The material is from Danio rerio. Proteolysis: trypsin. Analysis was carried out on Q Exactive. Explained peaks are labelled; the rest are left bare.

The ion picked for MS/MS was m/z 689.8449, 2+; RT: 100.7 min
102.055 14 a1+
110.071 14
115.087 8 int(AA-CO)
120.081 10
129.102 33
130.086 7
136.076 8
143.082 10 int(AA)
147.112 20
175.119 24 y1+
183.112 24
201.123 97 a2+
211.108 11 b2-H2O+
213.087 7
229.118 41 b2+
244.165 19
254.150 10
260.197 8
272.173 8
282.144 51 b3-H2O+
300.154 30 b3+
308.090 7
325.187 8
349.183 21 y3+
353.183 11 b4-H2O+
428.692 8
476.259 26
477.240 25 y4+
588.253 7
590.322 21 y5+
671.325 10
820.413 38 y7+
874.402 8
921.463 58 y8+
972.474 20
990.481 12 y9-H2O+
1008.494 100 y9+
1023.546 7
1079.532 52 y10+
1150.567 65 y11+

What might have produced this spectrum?
EVAASTETLQSSR
Reliability: 0.99

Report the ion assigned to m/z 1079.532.
m/z 1079.532 is labelled y10+, which refers to the last 10 residues (ASTETLQSSR), charge 1+.

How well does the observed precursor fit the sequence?
The mass error is +1.2 ppm, as the calculated m/z is 689.8441.

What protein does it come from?
Keratin 17 (krt17, Q1LXJ1), residues 274 to 286.